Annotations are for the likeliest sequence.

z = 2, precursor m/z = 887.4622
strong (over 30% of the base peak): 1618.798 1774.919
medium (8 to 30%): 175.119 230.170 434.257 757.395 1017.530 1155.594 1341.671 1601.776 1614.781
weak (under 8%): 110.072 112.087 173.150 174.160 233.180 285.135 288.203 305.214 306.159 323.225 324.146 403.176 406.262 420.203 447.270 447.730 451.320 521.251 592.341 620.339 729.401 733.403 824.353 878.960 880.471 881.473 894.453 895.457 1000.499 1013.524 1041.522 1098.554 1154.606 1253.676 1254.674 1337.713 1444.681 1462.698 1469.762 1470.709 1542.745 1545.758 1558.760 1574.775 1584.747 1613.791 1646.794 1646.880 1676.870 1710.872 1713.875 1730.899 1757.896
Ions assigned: y1 at 175.119 | y2 at 306.159 | y3 at 420.203 | y4 at 521.251 | y6 at 733.403 | y7 at 880.471 | y8 at 1017.530 | b1 at 434.257 | b2 at 620.339 | b3 at 757.395 | b4 at 894.453 | b5 at 1041.522 | b6 at 1154.606 | b7 at 1253.676 | y3-NH3 at 403.176 | y8-NH3 at 1000.499 | a1 at 406.262 | a2 at 592.341 | a3 at 729.401 | a5 at 1013.524 | imm H at 110.072 | imm R-NH3 at 112.087 | tag ion at 305.214 | b7 iso1 at 1254.674
Proposed sequence: (+304.21)-EWHHFLVTNMR [near certain]
PTMs: a TMTpro tag on the N-terminus
Chemical formula: C75[13C]7H121N21[15N]2O19S
Calculated monoisotopic mass: 1772.9105 Da
Mass error: -0.4 ppm
Explained intensity: 29%
Backbone bonds with an ion: 10 of 10
Protein's organism: Python bivittatus

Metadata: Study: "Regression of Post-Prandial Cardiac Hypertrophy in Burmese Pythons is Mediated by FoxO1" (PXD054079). Sample: Python bivittatus. Experimental condition: material: heart ventricle tissue; mixed: pooled feeding timepoints (TMT multiplex). The proteins had been digested by trypsin. These spectra were measured on Q Exactive HF-X. Peaks come from MaxQuant's processed lists, in which most multiply charged fragments are given as 1+.